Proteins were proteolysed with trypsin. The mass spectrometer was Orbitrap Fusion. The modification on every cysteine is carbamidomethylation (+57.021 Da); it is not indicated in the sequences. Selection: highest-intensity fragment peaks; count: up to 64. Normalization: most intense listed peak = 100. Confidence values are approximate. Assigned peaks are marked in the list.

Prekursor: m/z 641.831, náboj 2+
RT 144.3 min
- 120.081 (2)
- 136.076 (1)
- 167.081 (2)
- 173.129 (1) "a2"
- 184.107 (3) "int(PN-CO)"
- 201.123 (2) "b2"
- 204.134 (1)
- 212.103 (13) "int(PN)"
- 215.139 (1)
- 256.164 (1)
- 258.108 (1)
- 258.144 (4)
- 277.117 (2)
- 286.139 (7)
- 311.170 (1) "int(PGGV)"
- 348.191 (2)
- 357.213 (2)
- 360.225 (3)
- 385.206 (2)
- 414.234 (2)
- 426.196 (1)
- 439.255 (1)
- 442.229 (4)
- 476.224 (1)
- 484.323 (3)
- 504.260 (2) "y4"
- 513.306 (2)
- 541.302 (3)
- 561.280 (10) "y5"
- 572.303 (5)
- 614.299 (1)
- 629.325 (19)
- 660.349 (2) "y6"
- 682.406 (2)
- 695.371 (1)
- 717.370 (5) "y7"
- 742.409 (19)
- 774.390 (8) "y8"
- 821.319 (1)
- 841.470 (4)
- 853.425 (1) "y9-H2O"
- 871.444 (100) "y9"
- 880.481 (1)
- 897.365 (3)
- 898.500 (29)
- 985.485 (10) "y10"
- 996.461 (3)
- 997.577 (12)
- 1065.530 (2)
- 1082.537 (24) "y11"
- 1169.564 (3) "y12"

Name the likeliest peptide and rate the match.
LSPNPGGVGPMTR, probability 0.99

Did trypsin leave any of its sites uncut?
Missed cleavages: none.

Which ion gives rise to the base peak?
The identity of the m/z 871.444 peak is y9: the last 9 residues (PGGVGPMTR), charge 1+.

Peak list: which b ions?
b2.